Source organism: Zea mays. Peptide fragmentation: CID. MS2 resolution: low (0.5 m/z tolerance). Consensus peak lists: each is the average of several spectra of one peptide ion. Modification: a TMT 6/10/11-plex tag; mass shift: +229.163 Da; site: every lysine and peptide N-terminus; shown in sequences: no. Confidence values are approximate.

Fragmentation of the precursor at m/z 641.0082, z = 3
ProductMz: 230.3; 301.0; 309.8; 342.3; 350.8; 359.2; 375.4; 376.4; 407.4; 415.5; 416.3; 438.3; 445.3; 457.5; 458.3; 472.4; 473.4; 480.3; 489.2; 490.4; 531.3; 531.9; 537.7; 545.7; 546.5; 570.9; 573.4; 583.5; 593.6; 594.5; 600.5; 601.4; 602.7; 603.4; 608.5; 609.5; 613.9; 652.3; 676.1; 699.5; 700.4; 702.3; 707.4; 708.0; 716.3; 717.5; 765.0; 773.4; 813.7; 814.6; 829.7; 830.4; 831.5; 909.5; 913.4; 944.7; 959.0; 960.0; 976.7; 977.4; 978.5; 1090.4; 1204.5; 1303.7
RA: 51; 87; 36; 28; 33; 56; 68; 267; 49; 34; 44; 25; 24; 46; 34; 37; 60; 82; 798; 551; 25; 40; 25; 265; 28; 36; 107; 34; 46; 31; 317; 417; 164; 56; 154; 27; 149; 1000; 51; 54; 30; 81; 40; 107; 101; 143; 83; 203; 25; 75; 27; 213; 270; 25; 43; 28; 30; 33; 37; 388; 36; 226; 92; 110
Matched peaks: {"y3(2+)": 309.8, "y1": 376.4, "b2": 458.3, "b6-H2O(2+)": 480.3, "b6(2+)": 489.2, "y2": 490.4, "b7(2+)": 545.7, "b3": 573.4, "y3-H2O": 600.5, "y3-NH3 or y8-H2O(2+)": 601.4, "b9(2+)": 652.3, "y4-H2O": 699.5, "b4": 702.3, "b10-H2O(2+)": 707.4, "b10(2+)": 716.3, "y4": 717.5, "b5": 830.4, "y5": 831.5, "y6": 944.7, "b6": 977.4, "b6 isotope": 978.5, "b7": 1090.4, "b8": 1204.5, "b9": 1303.7}
Call: EVDEQM(ox)INVQNK
Match confidence: tentative, 50%
Other contenders: EVDEQM(ox)LNVQNK, tentative, 50%
I/L variants: identical fragment masses.